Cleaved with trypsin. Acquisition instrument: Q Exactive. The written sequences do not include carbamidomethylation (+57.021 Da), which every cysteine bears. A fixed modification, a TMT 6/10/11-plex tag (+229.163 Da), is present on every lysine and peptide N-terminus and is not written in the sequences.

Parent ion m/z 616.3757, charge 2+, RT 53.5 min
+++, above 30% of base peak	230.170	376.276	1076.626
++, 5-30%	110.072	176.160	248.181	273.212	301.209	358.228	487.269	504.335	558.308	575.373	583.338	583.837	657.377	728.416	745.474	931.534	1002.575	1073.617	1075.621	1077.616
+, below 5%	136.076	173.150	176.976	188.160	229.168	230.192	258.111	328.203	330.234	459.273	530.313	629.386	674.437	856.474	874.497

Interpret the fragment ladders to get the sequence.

The precursor is at m/z 616.3757, its charge is 2+, and its neutral mass is 1230.737 Da.

y ladder, starting at 19.018 for water plus a proton, read from the C-terminus:
y1 376.276: +357.258 = K(+229.16)
y2 504.335: +128.059 = Q
y3 575.373: +71.038 = A
y4 674.437: +99.064 = V
y5 745.474: +71.037 = A
y ion 931.534: +186.060 = a gap that fits W, or A + D, or E + G (order open)
Step from the final y ion to the whole peptide (MH+): 300.21 = A with the terminal +229.16

The b ions, taken from the N-terminus, build up from a proton (1.007):
b1 301.209: +300.202 = A with the terminal +229.16
b2 358.228: +57.019 = G
b3 487.269: +129.041 = E
b4 558.308: +71.039 = A
b5 657.377: +99.069 = V
b6 728.416: +71.039 = A
b7 856.474: +128.058 = Q
Gap between the last b ion and the whole peptide (MH+, less water): 357.26 = K(+229.16)

Match: AGEAVAQK, calculated mass 1230.734 Da.

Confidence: high, 99%
Peak identities:
230.170 → whole tag
273.212 → a1+
301.209 → b1+
330.234 → a2+
358.228 → b2+
376.276 → y1+
459.273 → a3+
487.269 → b3+
504.335 → y2+
530.313 → a4+
558.308 → b4+
575.373 → y3+
629.386 → a5+
657.377 → b5+
674.437 → y4+
728.416 → b6+
745.474 → y5+
856.474 → b7+
931.534 → y7+